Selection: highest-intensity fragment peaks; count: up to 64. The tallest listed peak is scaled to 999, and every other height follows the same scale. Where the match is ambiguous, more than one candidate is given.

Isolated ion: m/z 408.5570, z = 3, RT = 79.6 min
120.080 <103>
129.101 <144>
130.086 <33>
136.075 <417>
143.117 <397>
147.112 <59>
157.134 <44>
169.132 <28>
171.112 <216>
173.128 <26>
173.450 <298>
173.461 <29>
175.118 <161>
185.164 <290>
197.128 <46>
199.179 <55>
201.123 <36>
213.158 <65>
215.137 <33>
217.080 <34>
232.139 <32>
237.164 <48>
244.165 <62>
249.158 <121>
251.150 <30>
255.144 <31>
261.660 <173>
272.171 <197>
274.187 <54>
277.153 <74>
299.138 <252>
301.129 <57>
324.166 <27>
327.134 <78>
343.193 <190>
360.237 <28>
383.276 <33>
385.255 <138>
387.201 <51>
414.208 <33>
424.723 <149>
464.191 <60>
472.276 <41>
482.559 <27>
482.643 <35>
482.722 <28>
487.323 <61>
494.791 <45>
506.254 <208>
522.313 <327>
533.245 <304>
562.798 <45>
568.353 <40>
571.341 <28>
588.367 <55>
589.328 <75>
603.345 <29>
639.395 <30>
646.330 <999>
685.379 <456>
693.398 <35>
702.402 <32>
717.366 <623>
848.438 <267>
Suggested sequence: VLYYYHIPR
Est. probability: 99%
Modified residues: none | Calculated monoisotopic mass: 1222.6499 Da | Precursor mass error: -0.6 ppm | Explained intensity: 39% | Bonds covered: 8 of 8 | Residues the ladder does not order: none
Fragment annotation: imm(Y) 136.075, y1 175.118, a2 185.164, b2 213.158, y2-NH3 255.144, y4^2 261.660, y2 272.171, y5^2 343.193, y3 385.255, y6^2 424.723, internal YYH 464.191, y7^2 506.254, y4 522.313, y8^2 562.798, y5 685.379, y6 848.438

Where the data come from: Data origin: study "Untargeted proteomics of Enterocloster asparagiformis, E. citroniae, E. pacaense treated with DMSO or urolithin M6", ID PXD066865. enzyme=trypsin. The peptides were measured on Orbitrap Fusion.